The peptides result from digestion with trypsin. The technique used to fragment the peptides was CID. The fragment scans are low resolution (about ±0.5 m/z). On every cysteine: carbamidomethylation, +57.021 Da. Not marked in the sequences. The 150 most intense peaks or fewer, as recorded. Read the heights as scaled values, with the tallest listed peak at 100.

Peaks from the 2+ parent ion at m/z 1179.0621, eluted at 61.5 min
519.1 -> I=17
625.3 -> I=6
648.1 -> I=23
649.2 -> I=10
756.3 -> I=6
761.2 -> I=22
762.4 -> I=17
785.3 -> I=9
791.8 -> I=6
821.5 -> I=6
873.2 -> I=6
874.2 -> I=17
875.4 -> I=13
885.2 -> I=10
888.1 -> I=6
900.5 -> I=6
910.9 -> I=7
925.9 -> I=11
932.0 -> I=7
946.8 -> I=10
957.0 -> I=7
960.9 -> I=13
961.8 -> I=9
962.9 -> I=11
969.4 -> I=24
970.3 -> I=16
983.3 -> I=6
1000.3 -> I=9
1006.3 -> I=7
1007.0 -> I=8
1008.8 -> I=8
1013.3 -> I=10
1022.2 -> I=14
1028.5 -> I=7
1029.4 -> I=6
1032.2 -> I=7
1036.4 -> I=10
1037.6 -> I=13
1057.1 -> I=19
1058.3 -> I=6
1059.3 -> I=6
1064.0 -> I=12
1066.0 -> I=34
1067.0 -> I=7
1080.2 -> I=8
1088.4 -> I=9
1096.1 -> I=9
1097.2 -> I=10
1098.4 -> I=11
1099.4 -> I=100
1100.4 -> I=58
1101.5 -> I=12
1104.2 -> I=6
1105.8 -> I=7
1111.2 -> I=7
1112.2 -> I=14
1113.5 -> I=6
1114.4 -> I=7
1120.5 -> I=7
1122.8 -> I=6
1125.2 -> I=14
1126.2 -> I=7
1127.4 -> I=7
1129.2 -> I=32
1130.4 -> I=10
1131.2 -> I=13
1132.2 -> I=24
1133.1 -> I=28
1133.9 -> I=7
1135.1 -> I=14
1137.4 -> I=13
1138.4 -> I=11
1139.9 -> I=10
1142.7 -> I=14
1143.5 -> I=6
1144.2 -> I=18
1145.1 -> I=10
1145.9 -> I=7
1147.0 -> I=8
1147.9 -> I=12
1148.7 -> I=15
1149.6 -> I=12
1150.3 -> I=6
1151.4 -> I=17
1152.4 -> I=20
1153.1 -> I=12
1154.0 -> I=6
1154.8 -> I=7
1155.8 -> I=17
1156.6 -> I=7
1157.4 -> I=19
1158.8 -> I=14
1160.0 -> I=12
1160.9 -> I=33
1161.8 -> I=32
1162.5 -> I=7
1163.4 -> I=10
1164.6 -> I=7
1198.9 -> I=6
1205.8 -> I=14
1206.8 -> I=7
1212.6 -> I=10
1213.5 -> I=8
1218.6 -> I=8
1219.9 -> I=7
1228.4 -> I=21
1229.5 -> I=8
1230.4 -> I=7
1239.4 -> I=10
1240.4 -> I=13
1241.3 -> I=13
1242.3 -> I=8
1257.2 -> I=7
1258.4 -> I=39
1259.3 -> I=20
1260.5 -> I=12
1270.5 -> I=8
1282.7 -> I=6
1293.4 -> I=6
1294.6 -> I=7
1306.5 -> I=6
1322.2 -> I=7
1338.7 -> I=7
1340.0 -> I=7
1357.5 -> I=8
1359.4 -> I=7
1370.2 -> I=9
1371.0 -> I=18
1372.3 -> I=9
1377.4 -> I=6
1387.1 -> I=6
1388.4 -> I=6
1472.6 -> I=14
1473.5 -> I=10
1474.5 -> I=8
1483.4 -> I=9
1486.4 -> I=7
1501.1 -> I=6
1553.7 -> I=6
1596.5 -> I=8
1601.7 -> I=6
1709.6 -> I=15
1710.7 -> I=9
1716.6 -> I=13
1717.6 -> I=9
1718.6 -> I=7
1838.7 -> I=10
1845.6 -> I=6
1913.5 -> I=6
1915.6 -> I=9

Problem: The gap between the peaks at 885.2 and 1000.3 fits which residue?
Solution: Observed difference: 115.1. Matching residue: aspartate (D). Residue mass: 115.0.

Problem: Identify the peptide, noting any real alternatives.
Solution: LISQAQDEDEEPQLLEGEWK (99%)

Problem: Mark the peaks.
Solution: [(519.1, "y4"), (648.1, "y5"), (649.2, "y5 isotope"), (756.3, "b7"), (761.2, "y6"), (874.2, "y7"), (885.2, "b8"), (983.3, "b9-NH3"), (1000.3, "b9"), (1066.0, "y18²⁺"), (1099.4, "y9"), (1100.4, "y9 isotope"), (1111.2, "b10-H2O"), (1112.2, "b10-NH3"), (1129.2, "b10"), (1130.4, "b10 isotope"), (1228.4, "y10"), (1229.5, "y10 isotope"), (1240.4, "b11-H2O"), (1258.4, "b11"), (1259.3, "b11 isotope"), (1357.5, "y11"), (1472.6, "y12"), (1473.5, "y12 isotope"), (1483.4, "b13"), (1596.5, "b14"), (1601.7, "y13"), (1709.6, "b15"), (1710.7, "b15 isotope"), (1716.6, "y14"), (1717.6, "y14 isotope"), (1838.7, "b16"), (1915.6, "y16")]

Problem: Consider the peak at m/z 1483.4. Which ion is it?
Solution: m/z 1483.4: b13, the first 13 residues (LISQAQDEDEEPQ), charge 1+.